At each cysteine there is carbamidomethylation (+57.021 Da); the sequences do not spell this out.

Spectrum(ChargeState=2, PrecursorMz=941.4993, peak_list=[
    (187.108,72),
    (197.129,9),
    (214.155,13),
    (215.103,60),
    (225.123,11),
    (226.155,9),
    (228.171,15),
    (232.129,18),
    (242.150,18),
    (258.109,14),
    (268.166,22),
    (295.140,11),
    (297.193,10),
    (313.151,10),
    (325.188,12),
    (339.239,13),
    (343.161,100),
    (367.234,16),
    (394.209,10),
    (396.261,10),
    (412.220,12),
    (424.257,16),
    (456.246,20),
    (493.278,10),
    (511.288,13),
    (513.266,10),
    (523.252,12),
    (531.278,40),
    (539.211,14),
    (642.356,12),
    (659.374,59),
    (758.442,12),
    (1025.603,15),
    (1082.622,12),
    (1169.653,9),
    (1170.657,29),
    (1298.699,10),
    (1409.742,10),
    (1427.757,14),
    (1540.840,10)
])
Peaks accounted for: [(531.278, "y5"), (659.374, "y6"), (758.442, "y7"), (1025.603, "y10"), (1082.622, "y11"), (1169.653, "y12"), (1298.699, "y13"), (215.103, "b2"), (343.161, "b3"), (456.246, "b4"), (513.266, "y5-H2O"), (1409.742, "y14-NH3"), (187.108, "a2"), (214.155, "int. QL-CO"), (226.155, "int. KP"), (228.171, "int. VK"), (242.150, "int. QL"), (258.109, "int. QE"), (268.166, "int. PGL"), (295.140, "int. PSQ-H2O"), (313.151, "int. PSQ"), (325.188, "int. GPGL"), (367.234, "int. PGLV")]
Suggested sequence: DVQLQESGPGLVKPSQSL [low]; else DVQLQESGPGLVKPSQSI [low]

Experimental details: Sample species: Caenorhabditis elegans. Sample details: strain: syp-4::ha(ie29); gfp::cosa-1(meIs8); genotype: HA-tagged SYP-4, GFP-tagged COSA-1; material: meiotic nuclei from germline; time: young adult (48 hours after L1); medium: peptone-enriched nematode growth medium with E. coli OP50; treatment: bait: anti-HA antibody (SYP-4::HA); extract: anti-HA immunoprecipitation, in-gel digestion. Peptides were produced with chymotrypsin as the protease.